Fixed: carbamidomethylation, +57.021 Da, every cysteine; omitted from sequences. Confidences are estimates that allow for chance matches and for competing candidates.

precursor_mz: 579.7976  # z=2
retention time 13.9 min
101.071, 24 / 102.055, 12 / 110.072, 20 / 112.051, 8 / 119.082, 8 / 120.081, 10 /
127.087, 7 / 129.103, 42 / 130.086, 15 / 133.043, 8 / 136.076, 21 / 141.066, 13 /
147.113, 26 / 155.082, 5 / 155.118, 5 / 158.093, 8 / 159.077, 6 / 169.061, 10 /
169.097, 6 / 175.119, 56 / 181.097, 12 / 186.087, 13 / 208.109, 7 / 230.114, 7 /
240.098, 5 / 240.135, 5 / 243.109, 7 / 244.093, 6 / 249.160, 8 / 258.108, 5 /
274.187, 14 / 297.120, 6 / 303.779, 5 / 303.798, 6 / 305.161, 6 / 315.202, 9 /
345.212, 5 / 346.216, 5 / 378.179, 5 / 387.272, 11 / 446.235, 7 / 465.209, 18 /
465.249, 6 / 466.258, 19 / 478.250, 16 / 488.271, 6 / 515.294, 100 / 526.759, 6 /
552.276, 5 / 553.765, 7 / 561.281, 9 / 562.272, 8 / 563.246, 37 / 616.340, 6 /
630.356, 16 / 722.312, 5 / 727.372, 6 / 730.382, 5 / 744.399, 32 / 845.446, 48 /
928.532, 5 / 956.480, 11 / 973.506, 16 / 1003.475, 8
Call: ANQTNNELVR, very strong
PTMs: none; Calculated monoisotopic mass: 1157.5789 Da; Bonds covered: 7 of 9; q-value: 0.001; Neutral mass: 1157.581 Da; Residues the ladder does not order: A1-N2, N6-E7
Peak identities:
- y1+, 175.119
- y7+, 845.446
- y6+, 744.399
- imm(Q), 101.071
- y5+, 630.356
- y8+, 973.506
- y8-H2O++, 478.250
- y2+, 274.187
- b2+, 186.087
- imm(E), 102.055
- y8-NH3+, 956.480
- y3+, 387.272
- b2-NH3+, 169.061
- a2+, 158.093
- y6-NH3+, 727.372
- b3-NH3+, 297.120

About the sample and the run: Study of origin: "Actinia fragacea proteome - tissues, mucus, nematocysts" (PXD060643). The sample was taken from Actinia fragacea. Proteolytic enzyme: trypsin. Measured on Q Exactive HF (HCD).